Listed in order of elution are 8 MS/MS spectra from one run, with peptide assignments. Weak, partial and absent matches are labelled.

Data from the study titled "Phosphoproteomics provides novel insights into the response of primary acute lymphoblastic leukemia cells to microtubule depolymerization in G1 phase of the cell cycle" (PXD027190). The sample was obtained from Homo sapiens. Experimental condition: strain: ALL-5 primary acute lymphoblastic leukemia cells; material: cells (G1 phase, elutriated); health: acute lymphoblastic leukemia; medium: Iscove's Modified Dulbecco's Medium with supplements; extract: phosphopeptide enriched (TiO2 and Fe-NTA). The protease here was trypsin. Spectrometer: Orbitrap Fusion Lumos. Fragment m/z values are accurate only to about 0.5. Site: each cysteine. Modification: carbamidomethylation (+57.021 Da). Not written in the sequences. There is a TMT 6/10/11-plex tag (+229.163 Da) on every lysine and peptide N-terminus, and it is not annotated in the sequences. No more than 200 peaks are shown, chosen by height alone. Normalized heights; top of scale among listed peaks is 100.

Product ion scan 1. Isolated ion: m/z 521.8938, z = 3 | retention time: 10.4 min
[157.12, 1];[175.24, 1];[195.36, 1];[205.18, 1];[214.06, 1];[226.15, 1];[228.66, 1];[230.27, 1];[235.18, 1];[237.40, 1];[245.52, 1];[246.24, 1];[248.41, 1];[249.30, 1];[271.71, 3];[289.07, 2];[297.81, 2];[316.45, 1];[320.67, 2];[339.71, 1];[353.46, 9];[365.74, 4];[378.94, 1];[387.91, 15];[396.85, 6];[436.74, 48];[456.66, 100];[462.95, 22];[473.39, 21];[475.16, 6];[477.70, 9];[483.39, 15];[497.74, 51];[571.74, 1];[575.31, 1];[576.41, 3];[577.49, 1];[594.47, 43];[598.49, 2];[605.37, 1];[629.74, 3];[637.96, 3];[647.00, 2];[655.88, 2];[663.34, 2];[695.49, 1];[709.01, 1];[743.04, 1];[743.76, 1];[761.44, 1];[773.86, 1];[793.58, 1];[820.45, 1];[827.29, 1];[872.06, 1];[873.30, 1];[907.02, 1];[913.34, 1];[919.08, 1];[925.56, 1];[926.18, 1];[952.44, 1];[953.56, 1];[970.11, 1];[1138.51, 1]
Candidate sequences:
- SRS(ph)YS(ph)PAHNR	0.65
- S(ph)RSYS(ph)PAHNR	0.30
Marked peaks (top candidate): 594.47 (y5); 462.95 (y7^2 +YS(ph)); 473.39 (b2 +SR); 663.34 (y6-H3PO4); 271.71 (b3-H3PO4^2); 353.46 (b4-H3PO4^2); 436.74 (b5-H3PO4^2)

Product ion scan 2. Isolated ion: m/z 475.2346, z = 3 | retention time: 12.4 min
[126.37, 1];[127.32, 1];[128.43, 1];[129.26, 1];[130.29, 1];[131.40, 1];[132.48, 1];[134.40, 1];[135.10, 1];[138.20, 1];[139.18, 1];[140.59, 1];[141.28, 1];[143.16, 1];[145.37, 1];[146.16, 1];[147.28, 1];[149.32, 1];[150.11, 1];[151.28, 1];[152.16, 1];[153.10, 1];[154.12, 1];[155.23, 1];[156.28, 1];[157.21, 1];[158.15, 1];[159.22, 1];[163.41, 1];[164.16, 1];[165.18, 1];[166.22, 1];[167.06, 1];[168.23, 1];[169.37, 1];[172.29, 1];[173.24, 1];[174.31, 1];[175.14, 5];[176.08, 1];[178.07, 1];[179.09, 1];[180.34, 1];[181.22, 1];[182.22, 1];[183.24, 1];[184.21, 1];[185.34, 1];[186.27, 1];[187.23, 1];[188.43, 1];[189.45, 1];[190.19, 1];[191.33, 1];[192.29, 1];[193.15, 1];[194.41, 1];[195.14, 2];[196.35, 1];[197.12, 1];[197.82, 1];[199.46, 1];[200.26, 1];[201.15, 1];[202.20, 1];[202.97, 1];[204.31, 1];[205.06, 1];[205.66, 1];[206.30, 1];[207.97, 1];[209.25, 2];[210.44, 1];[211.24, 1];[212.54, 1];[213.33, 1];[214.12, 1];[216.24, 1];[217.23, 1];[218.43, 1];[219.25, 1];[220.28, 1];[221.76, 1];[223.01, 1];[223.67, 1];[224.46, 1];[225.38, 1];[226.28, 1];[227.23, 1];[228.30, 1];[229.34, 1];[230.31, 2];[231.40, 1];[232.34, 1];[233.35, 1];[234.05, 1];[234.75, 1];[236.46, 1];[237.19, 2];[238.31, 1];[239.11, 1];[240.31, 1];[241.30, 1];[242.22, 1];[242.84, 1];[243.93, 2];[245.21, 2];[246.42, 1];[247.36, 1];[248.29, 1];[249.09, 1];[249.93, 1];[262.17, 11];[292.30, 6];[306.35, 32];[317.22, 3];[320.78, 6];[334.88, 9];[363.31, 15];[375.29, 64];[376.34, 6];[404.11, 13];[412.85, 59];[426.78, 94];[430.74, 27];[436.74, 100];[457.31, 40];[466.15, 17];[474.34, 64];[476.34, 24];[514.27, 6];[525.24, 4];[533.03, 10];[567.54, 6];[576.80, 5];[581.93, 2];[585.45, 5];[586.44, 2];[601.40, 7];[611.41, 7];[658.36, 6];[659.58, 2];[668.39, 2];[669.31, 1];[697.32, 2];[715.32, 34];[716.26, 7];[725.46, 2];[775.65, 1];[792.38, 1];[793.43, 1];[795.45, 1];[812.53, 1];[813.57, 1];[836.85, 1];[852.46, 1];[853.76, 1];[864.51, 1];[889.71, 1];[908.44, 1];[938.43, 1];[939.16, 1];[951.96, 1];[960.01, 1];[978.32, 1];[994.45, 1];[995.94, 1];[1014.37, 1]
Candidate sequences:
- TGS(ph)GSGGHVLSR	0.55
- TGSGS(ph)GGHVLSR	0.25
- T(ph)GSGSGGHVLSR	0.20
Marked peaks (top candidate): 175.14 (y1 +R); 262.17 (y2 +S); 375.29 (y3 +L); 611.41 (y5 +HV); 306.35 (y5^2); 668.39 (y6 +G); 334.88 (y6^2); 725.46 (y7 +G); 363.31 (y7^2); 525.24 (b9^2); 581.93 (b10^2 +L); 457.31 (b3-H3PO4); 514.27 (b4-H3PO4); 601.40 (b5-H3PO4); 658.36 (b6-H3PO4); 715.32 (b7-H3PO4); 426.78 (b8-H3PO4^2); 533.03 (b10-H3PO4^2); 576.80 (b11-H3PO4^2); 376.34 (y3 M+1); 669.31 (y6 M+1); 716.26 (b7-H3PO4 M+1)

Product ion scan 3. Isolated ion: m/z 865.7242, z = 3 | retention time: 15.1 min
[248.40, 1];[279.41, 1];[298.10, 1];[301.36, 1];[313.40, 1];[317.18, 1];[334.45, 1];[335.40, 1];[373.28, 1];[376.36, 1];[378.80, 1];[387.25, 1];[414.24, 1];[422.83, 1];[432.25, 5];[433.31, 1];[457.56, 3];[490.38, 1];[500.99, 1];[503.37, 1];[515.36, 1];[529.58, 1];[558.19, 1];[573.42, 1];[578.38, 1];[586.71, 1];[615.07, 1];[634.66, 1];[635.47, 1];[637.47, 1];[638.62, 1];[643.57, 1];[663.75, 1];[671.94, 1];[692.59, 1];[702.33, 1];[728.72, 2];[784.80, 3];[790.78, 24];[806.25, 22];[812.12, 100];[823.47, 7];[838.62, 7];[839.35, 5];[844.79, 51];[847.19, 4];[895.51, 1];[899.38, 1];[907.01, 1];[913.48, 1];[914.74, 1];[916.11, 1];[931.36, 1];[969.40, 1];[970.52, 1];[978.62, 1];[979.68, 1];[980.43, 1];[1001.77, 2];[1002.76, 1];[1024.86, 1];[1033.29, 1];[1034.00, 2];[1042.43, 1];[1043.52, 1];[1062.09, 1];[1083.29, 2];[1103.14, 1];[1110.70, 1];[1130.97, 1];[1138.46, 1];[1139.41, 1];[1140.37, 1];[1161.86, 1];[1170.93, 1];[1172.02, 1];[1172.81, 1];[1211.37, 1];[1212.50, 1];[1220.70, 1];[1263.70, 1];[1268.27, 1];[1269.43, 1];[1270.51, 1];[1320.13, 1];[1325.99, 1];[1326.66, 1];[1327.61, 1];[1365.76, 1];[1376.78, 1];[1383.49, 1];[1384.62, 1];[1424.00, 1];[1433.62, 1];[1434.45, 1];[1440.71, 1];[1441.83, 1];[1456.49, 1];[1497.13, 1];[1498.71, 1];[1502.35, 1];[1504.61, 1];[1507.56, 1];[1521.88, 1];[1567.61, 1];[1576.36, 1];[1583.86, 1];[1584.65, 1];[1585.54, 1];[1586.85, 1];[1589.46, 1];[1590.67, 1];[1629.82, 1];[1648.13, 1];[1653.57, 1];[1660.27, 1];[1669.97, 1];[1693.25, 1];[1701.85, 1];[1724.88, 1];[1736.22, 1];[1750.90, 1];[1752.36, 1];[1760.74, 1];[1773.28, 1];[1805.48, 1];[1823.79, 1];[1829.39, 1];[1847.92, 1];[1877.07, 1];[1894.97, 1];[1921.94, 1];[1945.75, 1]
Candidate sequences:
- SDANRASS(ph)GGGGGGLM(ox)EEM(ox)NK	0.50
- SDANRAS(ph)SGGGGGGLM(ox)EEM(ox)NK	0.45
Marked peaks (top candidate): 432.25 (b2 +SD); 844.79 (b6); 457.56 (b7-H2O^2); 728.72 (b15-H3PO4^2); 433.31 (b2 M+1)

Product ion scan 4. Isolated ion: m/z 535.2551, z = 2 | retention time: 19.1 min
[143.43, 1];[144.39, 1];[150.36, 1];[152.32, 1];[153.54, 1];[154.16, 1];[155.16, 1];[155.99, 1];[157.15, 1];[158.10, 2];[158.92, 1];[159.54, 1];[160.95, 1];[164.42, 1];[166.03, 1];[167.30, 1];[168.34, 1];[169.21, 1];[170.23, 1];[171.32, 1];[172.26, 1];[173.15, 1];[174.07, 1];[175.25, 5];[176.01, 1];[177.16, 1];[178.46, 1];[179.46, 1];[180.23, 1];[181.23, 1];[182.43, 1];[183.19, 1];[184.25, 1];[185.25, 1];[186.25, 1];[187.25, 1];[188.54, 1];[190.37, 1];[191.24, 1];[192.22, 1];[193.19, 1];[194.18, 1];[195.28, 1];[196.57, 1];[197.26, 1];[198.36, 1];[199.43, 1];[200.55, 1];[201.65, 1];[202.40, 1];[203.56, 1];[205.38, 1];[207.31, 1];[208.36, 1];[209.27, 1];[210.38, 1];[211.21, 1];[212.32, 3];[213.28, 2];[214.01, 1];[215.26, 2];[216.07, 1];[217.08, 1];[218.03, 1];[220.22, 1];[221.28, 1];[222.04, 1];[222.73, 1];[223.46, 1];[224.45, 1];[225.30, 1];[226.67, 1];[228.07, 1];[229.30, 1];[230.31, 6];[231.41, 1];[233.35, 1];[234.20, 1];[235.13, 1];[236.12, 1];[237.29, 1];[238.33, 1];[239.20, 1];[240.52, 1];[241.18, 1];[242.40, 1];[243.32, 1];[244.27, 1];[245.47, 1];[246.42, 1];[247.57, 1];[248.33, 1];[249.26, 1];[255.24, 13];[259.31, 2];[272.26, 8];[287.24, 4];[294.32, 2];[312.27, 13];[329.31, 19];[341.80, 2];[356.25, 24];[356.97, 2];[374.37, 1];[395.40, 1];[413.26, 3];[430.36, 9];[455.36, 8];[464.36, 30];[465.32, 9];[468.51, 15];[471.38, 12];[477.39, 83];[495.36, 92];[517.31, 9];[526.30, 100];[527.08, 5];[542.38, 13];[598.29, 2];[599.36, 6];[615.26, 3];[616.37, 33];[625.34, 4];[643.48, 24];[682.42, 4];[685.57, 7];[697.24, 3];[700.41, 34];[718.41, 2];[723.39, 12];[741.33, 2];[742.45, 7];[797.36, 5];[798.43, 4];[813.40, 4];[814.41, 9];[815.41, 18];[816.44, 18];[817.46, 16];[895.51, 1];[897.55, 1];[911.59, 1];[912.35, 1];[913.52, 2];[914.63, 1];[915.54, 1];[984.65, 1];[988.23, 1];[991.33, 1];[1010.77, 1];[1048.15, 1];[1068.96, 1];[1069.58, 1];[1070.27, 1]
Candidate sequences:
- GS(ph)WTGPR	0.99
Marked peaks: 175.25 (y1 +R); 272.26 (y2 +P); 329.31 (y3 +G); 430.36 (y4 +T); 616.37 (y5 +W); 287.24 (b1 +G); 741.33 (b4 +S(ph)WT); 255.24 (y2-NH3); 312.27 (y3-NH3); 413.26 (y4-NH3); 598.29 (y5-H2O); 599.36 (y5-NH3); 685.57 (y6-H3PO4); 356.25 (b2-H3PO4); 542.38 (b3-H3PO4); 643.48 (b4-H3PO4); 723.39 (b4-H2O); 700.41 (b5-H3PO4); 797.36 (b6-H3PO4); 526.30 (parent-H2O^2)

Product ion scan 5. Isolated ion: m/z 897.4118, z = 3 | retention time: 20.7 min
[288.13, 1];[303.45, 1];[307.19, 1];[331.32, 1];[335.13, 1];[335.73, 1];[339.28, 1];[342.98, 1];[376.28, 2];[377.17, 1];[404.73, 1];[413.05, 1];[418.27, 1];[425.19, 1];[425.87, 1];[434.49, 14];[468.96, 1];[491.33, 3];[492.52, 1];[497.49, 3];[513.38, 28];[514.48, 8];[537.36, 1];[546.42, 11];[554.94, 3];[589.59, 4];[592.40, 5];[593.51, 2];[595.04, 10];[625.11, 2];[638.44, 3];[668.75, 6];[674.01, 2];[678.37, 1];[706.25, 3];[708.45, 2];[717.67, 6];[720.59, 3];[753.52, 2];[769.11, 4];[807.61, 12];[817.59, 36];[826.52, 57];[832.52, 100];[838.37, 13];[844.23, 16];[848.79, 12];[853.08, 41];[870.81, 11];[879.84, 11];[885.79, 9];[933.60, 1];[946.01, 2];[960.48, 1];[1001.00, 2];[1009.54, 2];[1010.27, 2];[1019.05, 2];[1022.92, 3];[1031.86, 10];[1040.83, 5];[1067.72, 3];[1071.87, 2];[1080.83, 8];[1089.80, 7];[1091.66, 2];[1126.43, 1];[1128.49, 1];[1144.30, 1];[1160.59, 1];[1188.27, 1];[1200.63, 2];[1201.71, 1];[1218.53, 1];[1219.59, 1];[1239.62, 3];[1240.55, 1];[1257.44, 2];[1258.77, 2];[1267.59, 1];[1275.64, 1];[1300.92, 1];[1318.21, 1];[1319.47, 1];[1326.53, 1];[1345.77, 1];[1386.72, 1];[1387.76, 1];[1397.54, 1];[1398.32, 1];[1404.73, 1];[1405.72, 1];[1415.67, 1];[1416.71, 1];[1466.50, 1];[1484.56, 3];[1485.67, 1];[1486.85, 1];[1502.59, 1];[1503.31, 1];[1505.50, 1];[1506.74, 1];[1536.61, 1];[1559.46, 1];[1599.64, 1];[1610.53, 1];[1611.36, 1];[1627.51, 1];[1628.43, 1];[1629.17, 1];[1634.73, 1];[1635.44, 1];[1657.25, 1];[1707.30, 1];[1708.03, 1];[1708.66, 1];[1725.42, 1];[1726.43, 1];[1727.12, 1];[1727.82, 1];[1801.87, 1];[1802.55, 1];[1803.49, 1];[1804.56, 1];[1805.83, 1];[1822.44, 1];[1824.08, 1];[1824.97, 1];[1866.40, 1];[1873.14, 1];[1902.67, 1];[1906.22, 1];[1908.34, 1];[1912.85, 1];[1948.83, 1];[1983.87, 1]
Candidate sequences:
- TSQCSS(ph)PSLSASPGS(ph)PTRPQIR	0.30
- TSQCSS(ph)PSLSAS(ph)PGSPTRPQIR	0.25
- TSQCS(ph)SPSLSASPGS(ph)PTRPQIR	0.20
- TSQCS(ph)SPSLSAS(ph)PGSPTRPQIR	0.15
Marked peaks (top candidate): 513.38 (y4); 434.49 (y7^2 +PTR); 595.04 (y10^2 +PGS(ph)); 638.44 (y11^2 +S); 717.67 (y13^2 +SA); 817.59 (y15^2 +SL); 706.25 (b4); 1089.80 (b18^2); 1258.77 (b21^2 +PQI); 497.49 (y9-H3PO4^2); 589.59 (y11-H3PO4^2); 668.75 (y13-H3PO4^2); 1239.62 (b9-H2O); 1484.56 (b12-H2O); 1040.83 (b18-H3PO4^2); 546.42 (b3 or y9^2); 514.48 (y4 M+1); 1240.55 (b9-H2O M+1); 1485.67 (b12-H2O M+1)

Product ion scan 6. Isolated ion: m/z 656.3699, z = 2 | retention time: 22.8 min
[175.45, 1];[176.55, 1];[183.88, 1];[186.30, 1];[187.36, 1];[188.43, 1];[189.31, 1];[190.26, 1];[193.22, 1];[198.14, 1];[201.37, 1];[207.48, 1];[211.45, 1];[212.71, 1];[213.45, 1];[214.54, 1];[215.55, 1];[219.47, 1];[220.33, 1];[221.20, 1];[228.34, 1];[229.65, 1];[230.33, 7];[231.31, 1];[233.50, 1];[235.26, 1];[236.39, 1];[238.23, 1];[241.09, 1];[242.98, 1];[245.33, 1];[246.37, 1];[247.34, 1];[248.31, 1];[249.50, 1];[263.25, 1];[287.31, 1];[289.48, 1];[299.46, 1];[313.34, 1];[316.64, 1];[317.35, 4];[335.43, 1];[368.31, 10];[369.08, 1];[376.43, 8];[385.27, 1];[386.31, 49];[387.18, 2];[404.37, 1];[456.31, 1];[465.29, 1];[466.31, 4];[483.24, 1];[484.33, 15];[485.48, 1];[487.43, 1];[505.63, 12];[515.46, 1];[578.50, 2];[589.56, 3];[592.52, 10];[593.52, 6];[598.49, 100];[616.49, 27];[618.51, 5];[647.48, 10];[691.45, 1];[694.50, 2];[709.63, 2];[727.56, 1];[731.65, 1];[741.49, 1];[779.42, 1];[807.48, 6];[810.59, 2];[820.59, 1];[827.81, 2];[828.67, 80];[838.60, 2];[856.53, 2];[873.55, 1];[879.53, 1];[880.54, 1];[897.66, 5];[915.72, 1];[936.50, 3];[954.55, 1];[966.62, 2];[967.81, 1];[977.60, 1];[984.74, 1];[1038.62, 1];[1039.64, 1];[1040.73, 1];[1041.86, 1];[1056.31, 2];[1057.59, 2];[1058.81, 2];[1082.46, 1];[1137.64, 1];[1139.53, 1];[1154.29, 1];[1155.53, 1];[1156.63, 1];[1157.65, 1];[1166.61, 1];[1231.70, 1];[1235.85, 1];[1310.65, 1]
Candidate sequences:
- SS(ph)PLIEK	0.98
Marked peaks: 376.43 (y1 +K); 505.63 (y2 +E); 618.51 (y3 +I); 828.67 (y5 +PL); 317.35 (b1 +S); 484.33 (b2 +S(ph)); 694.50 (b4 +PL); 807.48 (b5 +I); 936.50 (b6 +E); 810.59 (y5-H2O); 897.66 (y6-H3PO4); 386.31 (b2-H3PO4); 466.31 (b2-H2O); 838.60 (b6-H3PO4); 647.48 (parent-H2O^2); 387.18 (b2-H3PO4 M+1); 485.48 (b2 M+1)

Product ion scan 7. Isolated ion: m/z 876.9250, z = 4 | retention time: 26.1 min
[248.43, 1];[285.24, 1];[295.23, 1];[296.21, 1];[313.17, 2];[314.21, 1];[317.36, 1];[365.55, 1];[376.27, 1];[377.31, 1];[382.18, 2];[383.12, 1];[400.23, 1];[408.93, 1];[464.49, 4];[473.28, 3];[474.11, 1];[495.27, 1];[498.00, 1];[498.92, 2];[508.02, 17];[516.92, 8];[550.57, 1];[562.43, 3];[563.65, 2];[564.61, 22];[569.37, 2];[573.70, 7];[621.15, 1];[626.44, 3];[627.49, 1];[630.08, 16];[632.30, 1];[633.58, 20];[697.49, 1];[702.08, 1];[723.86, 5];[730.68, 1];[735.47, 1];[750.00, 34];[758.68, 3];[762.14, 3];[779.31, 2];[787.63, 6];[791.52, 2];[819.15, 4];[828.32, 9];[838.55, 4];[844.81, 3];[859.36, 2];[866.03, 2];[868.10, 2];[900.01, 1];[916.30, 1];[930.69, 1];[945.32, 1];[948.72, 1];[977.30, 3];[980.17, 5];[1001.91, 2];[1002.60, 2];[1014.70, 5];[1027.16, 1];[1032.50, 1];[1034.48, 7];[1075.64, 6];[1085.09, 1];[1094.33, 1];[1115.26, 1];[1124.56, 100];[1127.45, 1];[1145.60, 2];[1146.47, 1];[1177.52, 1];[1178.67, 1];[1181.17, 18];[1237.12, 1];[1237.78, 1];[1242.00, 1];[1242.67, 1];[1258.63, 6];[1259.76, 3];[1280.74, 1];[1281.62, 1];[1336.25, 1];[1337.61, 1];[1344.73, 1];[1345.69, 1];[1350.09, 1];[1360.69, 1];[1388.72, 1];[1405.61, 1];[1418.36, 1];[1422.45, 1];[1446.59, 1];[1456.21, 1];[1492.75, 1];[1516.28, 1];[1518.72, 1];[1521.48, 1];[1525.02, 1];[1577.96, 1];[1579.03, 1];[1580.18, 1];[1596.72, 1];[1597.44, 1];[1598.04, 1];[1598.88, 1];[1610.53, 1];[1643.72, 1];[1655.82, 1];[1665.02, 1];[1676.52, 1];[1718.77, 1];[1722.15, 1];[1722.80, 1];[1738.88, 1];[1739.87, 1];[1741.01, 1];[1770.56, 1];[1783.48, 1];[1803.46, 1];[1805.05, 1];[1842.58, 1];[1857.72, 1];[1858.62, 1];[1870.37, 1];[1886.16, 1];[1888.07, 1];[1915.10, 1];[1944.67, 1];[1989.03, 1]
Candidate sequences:
- M(ox)GQAPSQSLLPPAQDQPRSPVPSAFS(ph)DQSR	0.30
- M(ox)GQAPSQSLLPPAQDQPRSPVPSAFSDQS(ph)R	0.30
- M(ox)GQAPSQSLLPPAQDQPRS(ph)PVPSAFSDQSR	0.20
- M(ox)GQAPSQSLLPPAQDQPRSPVPS(ph)AFSDQSR	0.10
Marked peaks (top candidate): 977.30 (y8); 750.00 (y20^3); 787.63 (y21^3 +L); 562.43 (b3 +M(ox)GQ); 633.58 (b4 +A); 473.28 (b7^2 +PSQ); 516.92 (b8^2 +S); 1145.60 (b9 +L); 1258.63 (b10 +L); 630.08 (b10^2); 1014.70 (b8-H2O); 508.02 (b8-H2O^2); 564.61 (b9-H2O^2); 1146.47 (b9 M+1)

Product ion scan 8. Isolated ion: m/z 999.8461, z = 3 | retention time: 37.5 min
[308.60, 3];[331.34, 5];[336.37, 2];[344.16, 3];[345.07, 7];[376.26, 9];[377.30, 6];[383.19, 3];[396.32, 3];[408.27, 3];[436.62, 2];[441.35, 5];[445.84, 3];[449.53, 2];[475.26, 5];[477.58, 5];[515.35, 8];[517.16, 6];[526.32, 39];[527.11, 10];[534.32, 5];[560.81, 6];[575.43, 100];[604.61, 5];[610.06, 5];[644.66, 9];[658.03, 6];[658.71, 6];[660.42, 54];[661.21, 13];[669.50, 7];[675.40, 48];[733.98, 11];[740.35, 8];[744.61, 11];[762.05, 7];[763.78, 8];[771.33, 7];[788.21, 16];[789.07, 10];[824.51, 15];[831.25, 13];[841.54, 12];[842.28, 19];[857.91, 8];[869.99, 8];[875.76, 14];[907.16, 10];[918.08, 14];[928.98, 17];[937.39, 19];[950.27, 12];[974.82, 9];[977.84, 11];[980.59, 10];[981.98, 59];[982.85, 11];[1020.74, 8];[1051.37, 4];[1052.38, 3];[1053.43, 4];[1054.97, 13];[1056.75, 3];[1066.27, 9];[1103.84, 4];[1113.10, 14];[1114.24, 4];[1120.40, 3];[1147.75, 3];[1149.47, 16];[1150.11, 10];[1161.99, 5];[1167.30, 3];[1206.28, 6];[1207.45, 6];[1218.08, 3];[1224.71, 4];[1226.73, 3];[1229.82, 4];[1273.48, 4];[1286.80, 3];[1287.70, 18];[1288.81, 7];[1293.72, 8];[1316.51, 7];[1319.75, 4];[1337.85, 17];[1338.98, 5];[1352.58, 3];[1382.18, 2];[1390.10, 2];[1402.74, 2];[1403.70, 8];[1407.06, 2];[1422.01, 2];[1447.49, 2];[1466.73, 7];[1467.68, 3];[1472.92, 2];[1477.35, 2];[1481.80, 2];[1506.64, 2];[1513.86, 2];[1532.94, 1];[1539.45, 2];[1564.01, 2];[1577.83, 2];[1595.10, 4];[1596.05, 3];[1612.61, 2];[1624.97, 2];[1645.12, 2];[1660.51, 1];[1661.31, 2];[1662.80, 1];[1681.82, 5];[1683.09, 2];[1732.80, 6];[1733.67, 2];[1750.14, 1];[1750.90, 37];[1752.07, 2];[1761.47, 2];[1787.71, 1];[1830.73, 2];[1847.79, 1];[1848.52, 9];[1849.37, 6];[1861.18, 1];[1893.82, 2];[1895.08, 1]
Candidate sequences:
- TPSPLVLEGTIEQSS(ph)PPLS(ph)PTTK	0.98
Marked peaks: 376.26 (y1 +K); 675.40 (y4 +PTT); 842.28 (y5 +S(ph)); 1149.47 (y8 +PPL); 575.43 (y8^2); 1316.51 (y9 +S(ph)); 1403.70 (y10 +S); 831.25 (y12^2 +EQ); 331.34 (b1 +T); 515.35 (b3 +PS); 824.51 (b6 +PLV); 1224.71 (b10); 1337.85 (b11 +I); 669.50 (b11^2); 1466.73 (b12 +E); 733.98 (b12^2); 1681.82 (b14 +QS); 841.54 (b14^2); 526.32 (y8-H3PO4^2); 928.98 (y14-H2O^2); 981.98 (y16-H3PO4^2); 1319.75 (b11-H2O); 660.42 (b11-H2O^2); 1750.90 (b15-H3PO4); 875.76 (b15-H3PO4^2); 1847.79 (b16-H3PO4); 1113.10 (b19-H3PO4^2); 937.39 (b7 or y6-H2O); 1338.98 (b11 M+1); 1467.68 (b12 M+1); 1752.07 (b15-H3PO4 M+1)